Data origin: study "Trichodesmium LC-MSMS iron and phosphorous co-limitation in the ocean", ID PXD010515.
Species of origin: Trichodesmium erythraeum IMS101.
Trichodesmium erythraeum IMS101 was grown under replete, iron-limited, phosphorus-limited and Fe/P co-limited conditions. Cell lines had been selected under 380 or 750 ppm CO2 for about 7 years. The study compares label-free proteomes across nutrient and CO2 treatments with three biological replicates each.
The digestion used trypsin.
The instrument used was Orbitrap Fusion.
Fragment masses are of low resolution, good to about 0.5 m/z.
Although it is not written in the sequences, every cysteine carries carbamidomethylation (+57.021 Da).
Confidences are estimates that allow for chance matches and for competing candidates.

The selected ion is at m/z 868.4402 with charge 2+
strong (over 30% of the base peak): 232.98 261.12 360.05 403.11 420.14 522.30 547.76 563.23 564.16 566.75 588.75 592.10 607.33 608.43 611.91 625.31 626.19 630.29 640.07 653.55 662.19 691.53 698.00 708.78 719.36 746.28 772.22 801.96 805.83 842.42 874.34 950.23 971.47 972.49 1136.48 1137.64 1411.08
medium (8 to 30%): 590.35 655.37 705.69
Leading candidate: M[Oxidation]ISQTSTPVIVCGAAGK (prob. 0.90)
Elemental formula: C72H126N20O25S2 | Calculated monoisotopic mass: 1734.8644 Da | Precursor mass error: +0.8 ppm | Taxon: Trichodesmium erythraeum
Peak assignments:
232.98	a(2)+
261.12	b(2)+
403.11	y(5)+
563.23	y(6)+
564.16	y(6)+ isotope
662.19	y(7)+
874.34	y(9)+
971.47	y(10)+
972.49	y(10)+ isotope